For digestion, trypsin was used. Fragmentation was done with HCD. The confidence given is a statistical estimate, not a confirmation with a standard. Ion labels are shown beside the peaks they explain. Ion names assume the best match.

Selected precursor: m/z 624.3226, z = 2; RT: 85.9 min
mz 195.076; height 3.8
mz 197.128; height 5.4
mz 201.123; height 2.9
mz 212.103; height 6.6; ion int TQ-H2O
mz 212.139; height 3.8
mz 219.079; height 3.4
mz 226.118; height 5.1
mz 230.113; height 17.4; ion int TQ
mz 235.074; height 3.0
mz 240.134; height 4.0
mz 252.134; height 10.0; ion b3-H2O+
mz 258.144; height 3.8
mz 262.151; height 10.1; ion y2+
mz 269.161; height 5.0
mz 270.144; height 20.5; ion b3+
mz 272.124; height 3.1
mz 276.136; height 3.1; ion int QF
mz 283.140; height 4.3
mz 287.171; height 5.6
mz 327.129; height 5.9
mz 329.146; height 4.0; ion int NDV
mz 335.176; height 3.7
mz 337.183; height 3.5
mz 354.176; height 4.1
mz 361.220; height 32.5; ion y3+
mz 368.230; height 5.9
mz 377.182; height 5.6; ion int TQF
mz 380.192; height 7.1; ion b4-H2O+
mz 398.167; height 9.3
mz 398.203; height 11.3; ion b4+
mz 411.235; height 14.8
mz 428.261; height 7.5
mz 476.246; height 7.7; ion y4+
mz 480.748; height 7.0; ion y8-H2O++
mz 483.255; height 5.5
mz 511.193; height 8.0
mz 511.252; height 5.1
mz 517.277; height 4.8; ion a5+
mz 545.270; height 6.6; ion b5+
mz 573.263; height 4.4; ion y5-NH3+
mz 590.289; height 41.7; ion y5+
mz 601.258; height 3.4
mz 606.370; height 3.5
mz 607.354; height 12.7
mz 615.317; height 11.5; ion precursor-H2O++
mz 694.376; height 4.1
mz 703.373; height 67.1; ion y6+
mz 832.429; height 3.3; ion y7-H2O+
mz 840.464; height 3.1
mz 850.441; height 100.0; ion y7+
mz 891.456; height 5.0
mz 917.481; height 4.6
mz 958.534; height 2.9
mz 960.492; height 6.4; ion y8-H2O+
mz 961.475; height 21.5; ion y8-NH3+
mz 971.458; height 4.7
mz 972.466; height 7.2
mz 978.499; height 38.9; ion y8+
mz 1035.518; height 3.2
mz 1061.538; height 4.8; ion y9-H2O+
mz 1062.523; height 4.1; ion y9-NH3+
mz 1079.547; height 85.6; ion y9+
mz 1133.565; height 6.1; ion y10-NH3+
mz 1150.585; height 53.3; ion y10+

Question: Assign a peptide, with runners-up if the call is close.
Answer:
- PATQFINDVSR (99%)

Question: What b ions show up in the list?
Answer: b3, b4 and b5.

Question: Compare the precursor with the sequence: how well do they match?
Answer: Error 0.0 ppm vs. calculated m/z 624.3226.